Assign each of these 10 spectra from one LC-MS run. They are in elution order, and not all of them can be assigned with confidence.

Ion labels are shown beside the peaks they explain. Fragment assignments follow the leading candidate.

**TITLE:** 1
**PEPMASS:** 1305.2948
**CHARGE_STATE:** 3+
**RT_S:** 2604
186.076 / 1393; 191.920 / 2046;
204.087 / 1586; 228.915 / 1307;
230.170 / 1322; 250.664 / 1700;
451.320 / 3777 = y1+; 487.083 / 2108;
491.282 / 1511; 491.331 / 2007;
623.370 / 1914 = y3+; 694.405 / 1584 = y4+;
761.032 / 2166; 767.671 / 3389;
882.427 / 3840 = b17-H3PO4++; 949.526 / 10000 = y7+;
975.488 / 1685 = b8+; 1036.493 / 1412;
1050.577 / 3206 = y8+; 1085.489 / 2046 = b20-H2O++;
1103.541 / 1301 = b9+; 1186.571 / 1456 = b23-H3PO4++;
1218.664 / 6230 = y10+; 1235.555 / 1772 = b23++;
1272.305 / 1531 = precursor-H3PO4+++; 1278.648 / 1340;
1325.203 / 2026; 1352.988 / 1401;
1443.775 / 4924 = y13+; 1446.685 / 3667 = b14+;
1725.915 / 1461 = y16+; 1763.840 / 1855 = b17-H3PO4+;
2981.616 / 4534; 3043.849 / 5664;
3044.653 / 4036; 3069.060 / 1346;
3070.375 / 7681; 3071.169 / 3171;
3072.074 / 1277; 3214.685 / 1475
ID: [+304.2071]-GGGGGEQQQAGSGAPHT[+79.9663]PQTPGQPGAPATPGTAGDK[+304.2071] picked at isotope +1 - good
Backbone bonds with an ion: 11 of 35; Precursor neutral mass: 3912.863 Da (M+1 peak)

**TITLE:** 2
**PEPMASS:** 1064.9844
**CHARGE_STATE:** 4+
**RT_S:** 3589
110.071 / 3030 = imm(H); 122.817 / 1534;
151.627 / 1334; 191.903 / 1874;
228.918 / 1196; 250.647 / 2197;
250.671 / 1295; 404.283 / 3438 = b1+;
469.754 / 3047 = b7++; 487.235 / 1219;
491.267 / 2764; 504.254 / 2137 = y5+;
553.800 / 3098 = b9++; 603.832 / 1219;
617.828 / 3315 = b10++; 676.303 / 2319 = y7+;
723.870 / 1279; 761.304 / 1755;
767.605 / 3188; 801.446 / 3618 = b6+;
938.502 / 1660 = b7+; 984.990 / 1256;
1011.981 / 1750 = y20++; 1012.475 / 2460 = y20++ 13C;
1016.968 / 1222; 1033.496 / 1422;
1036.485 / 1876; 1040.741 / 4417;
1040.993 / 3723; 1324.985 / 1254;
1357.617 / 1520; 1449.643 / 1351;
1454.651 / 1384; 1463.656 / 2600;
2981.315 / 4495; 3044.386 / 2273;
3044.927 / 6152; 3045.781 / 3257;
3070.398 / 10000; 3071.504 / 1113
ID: [+304.2071]-VPGGGEHPAQPNGWQYSS[+79.9663]PSRPGSTAFPPHDGDSGGQR picked at isotope +1 - speculative / [+304.2071]-VPGGGEHPAQPN[+0.9840]GWQYSSPSRPGST[+79.9663]AFPPHDGDSGGQR - speculative / [+304.2071]-VPGGGEHPAQPNGWQY[+79.9663]SSPSRPGSTAFPPHDGDSGGQR picked at isotope +1 - speculative
Precursor neutral mass: 4255.908 Da (M+1 peak)

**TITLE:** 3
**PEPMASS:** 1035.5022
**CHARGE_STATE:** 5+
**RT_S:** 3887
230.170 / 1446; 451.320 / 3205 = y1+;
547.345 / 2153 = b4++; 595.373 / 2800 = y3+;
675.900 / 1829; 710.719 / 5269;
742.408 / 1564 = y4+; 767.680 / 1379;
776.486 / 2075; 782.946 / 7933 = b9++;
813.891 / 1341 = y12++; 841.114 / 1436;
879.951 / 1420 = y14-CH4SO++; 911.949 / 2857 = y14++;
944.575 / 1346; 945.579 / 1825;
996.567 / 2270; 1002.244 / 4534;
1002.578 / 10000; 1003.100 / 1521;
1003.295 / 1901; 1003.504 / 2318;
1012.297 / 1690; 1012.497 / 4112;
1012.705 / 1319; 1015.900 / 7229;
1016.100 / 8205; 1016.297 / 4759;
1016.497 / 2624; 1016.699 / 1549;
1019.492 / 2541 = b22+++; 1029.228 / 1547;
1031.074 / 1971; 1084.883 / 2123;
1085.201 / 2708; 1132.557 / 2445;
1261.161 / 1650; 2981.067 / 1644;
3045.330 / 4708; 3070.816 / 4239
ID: [+304.2071]-NIEK[+304.2071]PTGTDPAGRDS[+79.9663]PIQSC[+57.0215]QDLT[+79.9663]PVSHSQSETQM[+15.9949]GSK[+304.2071] picked at isotope +1 - speculative / [+304.2071]-NIEK[+304.2071]PTGTDPAGRDSPIQS[+79.9663]C[+57.0215]QDLT[+79.9663]PVSHSQSETQM[+15.9949]GSK[+304.2071] picked at isotope +1 - speculative / [+304.2071]-NIEK[+304.2071]PTGTDPAGRDS[+79.9663]PIQS[+79.9663]C[+57.0215]QDLTPVSHSQSETQM[+15.9949]GSK[+304.2071] picked at isotope +1 - speculative
Localization is not certain.
Precursor neutral mass: 5172.475 Da (M+1 peak)

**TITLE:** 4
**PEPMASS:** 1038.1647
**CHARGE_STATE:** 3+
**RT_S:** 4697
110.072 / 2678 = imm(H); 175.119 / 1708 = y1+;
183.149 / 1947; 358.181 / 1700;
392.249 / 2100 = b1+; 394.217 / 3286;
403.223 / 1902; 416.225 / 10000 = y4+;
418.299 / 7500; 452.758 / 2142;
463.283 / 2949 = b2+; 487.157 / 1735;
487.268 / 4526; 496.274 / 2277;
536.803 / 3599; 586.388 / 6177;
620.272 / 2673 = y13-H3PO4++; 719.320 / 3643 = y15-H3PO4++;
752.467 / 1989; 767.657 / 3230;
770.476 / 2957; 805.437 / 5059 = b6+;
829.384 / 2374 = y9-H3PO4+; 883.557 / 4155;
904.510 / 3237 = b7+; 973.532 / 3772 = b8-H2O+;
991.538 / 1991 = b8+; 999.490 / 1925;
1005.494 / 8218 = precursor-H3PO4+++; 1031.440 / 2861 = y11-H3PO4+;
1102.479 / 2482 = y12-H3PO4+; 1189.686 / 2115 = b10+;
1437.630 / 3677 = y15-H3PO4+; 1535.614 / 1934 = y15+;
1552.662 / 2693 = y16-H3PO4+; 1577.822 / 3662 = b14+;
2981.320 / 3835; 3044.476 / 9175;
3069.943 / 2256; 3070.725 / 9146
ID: [+304.2071]-SAPSSAVSVVSSVDPTHASDTGGES[+79.9663]PGSR - good / [+304.2071]-SAPSSAVSVVSSVDPTHASDT[+79.9663]GGESPGSR - speculative
Localization is not certain.
Backbone bonds with an ion: 9 of 28; Precursor neutral mass: 3111.472 Da

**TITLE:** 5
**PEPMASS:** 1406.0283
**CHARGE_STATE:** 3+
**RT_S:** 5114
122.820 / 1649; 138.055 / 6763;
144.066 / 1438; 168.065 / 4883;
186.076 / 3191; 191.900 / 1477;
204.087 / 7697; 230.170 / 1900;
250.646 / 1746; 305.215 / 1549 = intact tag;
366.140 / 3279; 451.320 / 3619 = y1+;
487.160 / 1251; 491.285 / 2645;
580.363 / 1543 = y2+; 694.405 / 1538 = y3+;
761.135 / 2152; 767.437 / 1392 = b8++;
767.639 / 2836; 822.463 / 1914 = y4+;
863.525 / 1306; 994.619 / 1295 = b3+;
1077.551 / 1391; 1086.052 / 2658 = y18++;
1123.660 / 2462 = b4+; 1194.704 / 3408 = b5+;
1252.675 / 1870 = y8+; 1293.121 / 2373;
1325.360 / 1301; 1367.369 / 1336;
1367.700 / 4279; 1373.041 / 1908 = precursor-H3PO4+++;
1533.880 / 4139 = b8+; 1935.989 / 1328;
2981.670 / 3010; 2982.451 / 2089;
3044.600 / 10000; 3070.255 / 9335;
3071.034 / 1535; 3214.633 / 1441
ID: [+304.2071]-QK[+304.2071]EEAPLEPSC[+57.0215]S[+79.9663]PGADHAAGEITSEIQNEK[+304.2071] picked at isotope +1 - fair / [+304.2071]-QK[+304.2071]EEAPLEPS[+79.9663]C[+57.0215]SPGADHAAGEITSEIQNEK[+304.2071] picked at isotope +1 - speculative
Localization is not certain.
Precursor neutral mass: 4215.063 Da (M+1 peak)

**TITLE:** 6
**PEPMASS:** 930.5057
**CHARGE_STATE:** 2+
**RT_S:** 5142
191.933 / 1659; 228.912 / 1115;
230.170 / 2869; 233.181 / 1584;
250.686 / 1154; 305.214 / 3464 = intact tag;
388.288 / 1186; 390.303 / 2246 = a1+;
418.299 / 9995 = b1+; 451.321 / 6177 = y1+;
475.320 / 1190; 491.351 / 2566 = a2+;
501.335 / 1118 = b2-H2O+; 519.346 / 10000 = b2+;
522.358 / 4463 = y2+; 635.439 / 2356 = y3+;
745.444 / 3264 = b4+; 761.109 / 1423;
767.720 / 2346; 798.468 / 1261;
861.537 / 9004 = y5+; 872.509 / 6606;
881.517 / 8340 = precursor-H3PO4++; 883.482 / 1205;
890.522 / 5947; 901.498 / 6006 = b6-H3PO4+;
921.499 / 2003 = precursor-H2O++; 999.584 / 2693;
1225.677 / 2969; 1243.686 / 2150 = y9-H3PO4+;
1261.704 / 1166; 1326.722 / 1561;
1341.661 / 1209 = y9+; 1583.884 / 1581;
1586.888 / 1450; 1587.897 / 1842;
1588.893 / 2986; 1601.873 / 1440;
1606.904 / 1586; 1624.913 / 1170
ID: [+304.2071]-LTPESS[+79.9663]PELAK[+304.2071] - fair / [+304.2071]-LTPES[+79.9663]SPELAK[+304.2071] - speculative
Localization is not certain.
Precursor neutral mass: 1858.997 Da

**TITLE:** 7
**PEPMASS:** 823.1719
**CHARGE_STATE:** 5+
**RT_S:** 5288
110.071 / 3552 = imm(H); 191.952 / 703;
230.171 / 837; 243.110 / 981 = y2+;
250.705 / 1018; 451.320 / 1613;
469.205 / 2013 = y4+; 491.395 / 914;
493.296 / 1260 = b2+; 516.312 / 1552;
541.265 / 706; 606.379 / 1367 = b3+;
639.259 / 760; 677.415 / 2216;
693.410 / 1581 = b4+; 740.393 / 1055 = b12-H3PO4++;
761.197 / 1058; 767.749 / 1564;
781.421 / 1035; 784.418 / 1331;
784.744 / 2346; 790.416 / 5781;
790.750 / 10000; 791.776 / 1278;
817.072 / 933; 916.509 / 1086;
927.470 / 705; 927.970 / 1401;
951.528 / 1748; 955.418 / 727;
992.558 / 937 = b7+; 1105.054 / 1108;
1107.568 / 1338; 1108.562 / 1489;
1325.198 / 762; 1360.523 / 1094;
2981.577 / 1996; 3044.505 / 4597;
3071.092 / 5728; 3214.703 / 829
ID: [+304.2071]-TSLSLDAPHPSS[+79.9663]PNSDNVGQLHIMDYNETHPEHS picked at isotope +1 - tentative / [+304.2071]-TSLSLDAPHPS[+79.9663]SPNSDNVGQLHIMDYNETHPEHS picked at isotope +1 - speculative
Localization is not certain.
Precursor neutral mass: 4110.823 Da (M+1 peak)

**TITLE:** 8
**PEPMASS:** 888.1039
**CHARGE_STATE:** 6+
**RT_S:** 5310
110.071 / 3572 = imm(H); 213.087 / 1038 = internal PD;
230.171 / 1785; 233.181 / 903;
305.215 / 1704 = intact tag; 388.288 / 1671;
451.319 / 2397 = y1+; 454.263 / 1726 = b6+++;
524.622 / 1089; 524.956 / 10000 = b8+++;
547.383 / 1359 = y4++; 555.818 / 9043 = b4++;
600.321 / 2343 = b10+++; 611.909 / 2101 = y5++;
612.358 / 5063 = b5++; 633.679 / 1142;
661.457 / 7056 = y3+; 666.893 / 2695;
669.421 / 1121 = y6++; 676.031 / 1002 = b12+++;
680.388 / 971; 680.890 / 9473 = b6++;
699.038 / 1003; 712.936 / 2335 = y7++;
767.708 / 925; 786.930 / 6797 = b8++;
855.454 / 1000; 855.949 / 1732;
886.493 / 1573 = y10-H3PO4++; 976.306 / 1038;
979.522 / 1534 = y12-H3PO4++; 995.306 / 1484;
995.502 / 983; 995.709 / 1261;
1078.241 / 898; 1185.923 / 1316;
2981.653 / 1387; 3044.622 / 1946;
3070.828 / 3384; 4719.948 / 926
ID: [+304.2071]-EK[+304.2071]EDLHPDPEVQS[+79.9663]AK[+304.2071]DET[+79.9663]FGEYS[+79.9663]DSDEK[+304.2071]PLK[+304.2071] - fair
Precursor neutral mass: 5322.580 Da

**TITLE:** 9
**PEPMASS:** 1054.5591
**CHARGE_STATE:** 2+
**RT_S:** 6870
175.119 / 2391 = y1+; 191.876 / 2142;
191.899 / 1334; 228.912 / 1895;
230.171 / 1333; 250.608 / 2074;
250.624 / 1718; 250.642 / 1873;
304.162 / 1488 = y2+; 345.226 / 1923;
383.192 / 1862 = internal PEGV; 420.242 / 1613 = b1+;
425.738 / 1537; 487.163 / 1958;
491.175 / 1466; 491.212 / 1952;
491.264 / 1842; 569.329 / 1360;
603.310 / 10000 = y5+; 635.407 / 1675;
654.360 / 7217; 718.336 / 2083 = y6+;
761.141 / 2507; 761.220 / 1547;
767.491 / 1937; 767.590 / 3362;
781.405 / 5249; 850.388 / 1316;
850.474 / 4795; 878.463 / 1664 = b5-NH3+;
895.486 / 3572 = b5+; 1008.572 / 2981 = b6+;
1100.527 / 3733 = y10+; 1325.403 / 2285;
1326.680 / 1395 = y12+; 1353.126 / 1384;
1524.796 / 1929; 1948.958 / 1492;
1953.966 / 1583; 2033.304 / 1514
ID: [+304.2071]-DNFTLIPEGVN[+0.9840]GIEER - firm
Backbone bonds with an ion: 8 of 15; Precursor neutral mass: 2107.104 Da

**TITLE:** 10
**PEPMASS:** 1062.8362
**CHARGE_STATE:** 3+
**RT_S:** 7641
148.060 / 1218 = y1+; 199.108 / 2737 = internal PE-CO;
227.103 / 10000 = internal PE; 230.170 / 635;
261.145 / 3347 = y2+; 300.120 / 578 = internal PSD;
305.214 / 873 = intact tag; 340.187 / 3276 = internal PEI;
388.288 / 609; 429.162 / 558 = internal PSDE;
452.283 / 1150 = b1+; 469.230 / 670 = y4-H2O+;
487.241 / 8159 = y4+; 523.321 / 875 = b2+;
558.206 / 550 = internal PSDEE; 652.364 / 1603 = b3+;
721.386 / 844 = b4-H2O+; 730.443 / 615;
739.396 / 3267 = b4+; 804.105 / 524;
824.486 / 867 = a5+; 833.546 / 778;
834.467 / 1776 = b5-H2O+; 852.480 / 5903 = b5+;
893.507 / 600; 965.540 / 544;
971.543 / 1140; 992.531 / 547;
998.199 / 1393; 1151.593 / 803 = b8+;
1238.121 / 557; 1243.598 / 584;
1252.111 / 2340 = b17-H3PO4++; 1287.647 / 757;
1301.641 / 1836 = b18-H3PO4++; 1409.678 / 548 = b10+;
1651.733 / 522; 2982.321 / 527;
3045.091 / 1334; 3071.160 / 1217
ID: [+304.2071]-FAESLPSDEEGENYS[+79.9663]K[+304.2071]EVPEIE - firm
Backbone bonds with an ion: 10 of 21; Precursor neutral mass: 3185.487 Da

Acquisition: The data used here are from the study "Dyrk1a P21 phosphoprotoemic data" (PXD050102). Material from Mus musculus was analysed. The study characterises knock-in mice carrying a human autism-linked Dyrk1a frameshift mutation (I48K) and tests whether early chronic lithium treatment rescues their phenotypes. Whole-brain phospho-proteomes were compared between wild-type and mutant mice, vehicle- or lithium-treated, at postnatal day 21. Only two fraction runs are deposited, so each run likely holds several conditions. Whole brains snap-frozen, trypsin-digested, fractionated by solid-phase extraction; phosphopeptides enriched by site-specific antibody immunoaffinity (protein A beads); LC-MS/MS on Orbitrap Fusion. Sample conditions: material: whole brain; time: postnatal day 21; extract: phosphopeptide immunoaffinity enrichment. The enzyme used for digestion was trypsin. How were the spectra acquired? On Orbitrap Fusion, using HCD.